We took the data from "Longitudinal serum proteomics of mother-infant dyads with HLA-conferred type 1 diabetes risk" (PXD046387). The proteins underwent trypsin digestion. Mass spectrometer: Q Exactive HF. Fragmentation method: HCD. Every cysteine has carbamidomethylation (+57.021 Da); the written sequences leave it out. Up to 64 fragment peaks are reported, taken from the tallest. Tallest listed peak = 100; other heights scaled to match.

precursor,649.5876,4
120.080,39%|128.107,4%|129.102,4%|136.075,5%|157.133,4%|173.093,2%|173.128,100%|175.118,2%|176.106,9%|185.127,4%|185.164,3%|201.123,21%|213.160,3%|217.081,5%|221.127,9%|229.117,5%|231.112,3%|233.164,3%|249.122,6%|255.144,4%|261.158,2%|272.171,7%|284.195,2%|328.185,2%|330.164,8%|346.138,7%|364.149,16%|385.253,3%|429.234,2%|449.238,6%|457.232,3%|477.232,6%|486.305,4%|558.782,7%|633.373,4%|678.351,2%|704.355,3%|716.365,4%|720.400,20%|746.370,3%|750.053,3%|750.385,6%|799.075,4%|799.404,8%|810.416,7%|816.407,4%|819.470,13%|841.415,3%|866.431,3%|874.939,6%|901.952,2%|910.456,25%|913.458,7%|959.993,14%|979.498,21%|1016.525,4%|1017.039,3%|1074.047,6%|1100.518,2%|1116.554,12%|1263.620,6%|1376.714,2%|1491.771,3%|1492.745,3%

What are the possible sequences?
SLFTDLVAEKDLFHCVSFTLPR [very high, 99%]

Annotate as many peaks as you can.
m/z 173.128: a(2)
m/z 120.080: imm. F
m/z 910.456: y(15)++
m/z 201.123: b(2)
m/z 979.498: y(8)
m/z 720.400: y(6)
m/z 364.149: internal-FTD
m/z 959.993: y(16)++
m/z 819.470: y(7)
m/z 1116.554: y(9)
m/z 221.127: internal-FT-CO
m/z 799.404: y(20)+++ M+1
m/z 330.164: internal-TDL
m/z 346.138: internal-FTD-H2O
m/z 810.416: y(13)++
m/z 558.782: y(9)++
m/z 272.171: y(2)
m/z 449.238: b(4)
m/z 874.939: y(14)++
m/z 1074.047: y(18)++
m/z 1263.620: y(10)
m/z 750.385: y(19)+++ M+1
m/z 477.232: internal-LFTD
m/z 249.122: internal-FT
m/z 217.081: internal-TD
m/z 229.117: internal-DL
m/z 633.373: y(5)
m/z 799.075: y(20)+++
m/z 716.365: y(18)+++
m/z 1016.525: y(17)++
m/z 486.305: y(4)
m/z 255.144: y(2)-NH3
m/z 750.053: y(19)+++
m/z 746.370: y(12)++
m/z 185.164: internal-LV-CO
m/z 866.431: y(14)-NH3++
m/z 231.112: internal-FT-H2O
m/z 213.160: internal-LV
m/z 385.253: y(3)
m/z 233.164: internal-LF-CO
m/z 1376.714: y(11)
m/z 328.185: internal-DLV
m/z 175.118: y(1)
m/z 901.952: y(15)-NH3++
m/z 284.195: internal-LVA
m/z 261.158: internal-LF
m/z 429.234: internal-TDLV

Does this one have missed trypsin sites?
1, after K10.

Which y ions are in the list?
y1, y2, y3, y4, y5, y6, y7, y8, y9, y10, y11, y12, y13, y14, y15, y16, y17, y18, y19 and y20.

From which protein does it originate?
Pregnancy zone protein (PZP, P20742), residues 71 to 92.

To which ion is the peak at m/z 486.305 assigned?
Identity of m/z 486.305: y(4) - the last 4 residues (TLPR), charge 1+.